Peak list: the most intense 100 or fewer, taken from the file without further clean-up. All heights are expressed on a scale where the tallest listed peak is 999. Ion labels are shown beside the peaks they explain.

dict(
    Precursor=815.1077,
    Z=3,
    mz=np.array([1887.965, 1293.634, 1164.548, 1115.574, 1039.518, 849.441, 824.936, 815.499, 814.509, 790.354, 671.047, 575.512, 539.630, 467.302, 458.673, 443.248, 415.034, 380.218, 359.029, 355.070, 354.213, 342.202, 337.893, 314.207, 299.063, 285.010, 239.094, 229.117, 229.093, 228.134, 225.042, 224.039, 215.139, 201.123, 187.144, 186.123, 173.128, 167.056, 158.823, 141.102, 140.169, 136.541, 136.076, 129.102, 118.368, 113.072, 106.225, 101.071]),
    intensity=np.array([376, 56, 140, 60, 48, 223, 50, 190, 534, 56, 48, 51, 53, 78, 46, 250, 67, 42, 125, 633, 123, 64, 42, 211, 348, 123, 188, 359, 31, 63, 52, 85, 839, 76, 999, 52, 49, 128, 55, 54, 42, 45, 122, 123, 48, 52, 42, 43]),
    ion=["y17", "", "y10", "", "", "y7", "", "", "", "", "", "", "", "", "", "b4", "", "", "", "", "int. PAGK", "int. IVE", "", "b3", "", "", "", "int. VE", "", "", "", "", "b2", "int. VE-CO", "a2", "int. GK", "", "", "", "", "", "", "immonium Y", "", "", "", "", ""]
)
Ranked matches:
#1 TIVEIPAGKLEKGEEPEYTALR - 90%
Chemical formula: C109H179N27O36 | Calculated monoisotopic mass: 2442.3006 Da | Precursor mass error: +0.3 ppm | Bond coverage: 6 of 21 | Organism: Bacillus subtilis

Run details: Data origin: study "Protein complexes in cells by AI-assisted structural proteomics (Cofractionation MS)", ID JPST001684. The sample was sourced from Bacillus subtilis subsp. subtilis str. 168. The sample: strain: 168. Peptides were produced with trypsin as the protease. These spectra were measured on Q Exactive.